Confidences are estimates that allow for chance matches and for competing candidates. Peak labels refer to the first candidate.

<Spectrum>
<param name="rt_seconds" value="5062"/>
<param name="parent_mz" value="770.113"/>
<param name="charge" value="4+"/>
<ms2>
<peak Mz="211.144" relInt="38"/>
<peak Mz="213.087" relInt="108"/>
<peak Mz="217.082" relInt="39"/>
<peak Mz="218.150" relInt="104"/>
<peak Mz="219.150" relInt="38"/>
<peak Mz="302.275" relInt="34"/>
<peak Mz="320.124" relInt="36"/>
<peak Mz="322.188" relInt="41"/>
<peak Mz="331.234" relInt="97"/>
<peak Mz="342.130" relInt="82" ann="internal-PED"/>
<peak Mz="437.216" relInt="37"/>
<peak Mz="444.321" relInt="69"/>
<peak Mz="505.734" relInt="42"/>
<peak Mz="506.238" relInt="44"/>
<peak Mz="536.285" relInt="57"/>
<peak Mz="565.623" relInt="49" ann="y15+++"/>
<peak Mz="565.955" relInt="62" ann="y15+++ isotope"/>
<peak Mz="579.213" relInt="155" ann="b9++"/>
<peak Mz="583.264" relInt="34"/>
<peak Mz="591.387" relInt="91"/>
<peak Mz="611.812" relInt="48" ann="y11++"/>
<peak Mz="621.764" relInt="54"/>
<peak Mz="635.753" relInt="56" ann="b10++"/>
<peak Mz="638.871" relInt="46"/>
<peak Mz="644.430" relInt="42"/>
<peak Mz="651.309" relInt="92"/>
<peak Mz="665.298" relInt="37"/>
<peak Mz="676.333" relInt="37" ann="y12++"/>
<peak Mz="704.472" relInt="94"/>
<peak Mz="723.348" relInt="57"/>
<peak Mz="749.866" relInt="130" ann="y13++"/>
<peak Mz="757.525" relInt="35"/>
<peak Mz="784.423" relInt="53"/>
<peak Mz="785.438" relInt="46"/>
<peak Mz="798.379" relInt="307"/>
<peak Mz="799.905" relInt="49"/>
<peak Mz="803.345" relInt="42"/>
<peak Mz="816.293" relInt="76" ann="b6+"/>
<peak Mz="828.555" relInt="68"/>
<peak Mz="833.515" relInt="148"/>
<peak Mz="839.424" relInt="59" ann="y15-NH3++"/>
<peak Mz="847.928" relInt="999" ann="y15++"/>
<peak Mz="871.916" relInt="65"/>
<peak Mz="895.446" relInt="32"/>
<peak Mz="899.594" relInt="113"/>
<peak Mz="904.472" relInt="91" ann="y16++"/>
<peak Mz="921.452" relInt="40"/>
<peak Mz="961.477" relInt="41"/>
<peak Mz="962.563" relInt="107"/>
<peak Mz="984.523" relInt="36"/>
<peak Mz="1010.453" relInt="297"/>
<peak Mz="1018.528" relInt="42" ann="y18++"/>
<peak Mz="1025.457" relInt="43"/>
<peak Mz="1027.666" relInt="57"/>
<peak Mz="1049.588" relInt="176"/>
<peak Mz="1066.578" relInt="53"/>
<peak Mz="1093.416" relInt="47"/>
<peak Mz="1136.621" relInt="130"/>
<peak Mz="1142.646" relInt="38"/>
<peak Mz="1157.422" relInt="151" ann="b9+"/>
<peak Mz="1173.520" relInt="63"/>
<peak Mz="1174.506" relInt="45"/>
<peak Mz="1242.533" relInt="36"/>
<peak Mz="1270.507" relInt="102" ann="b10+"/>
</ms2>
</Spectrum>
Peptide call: YRDM(ox)M(ox)SPEDIIPVFEGVFVASSDERR - 90%
Calculated mass: 3076.4270 Da; Explained intensity: 38%; Bond coverage: 8 of 25; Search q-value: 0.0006; Protein: Uncharacterized protein (Esi_0082_0016, D8LTG8); Protein positions: 62-87; Taxon: Ectocarpus siliculosus; Neutral mass: 3076.423 Da

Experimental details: The sample analysed here came from Ectocarpus siliculosus. Experimental condition: strain: Ec32; material: histones from isolated nuclei; extract: acid-extracted histones, SDS-PAGE gel band, protease digest. The sample was digested using trypsin. How were the spectra acquired? On Q Exactive HF-X, using HCD.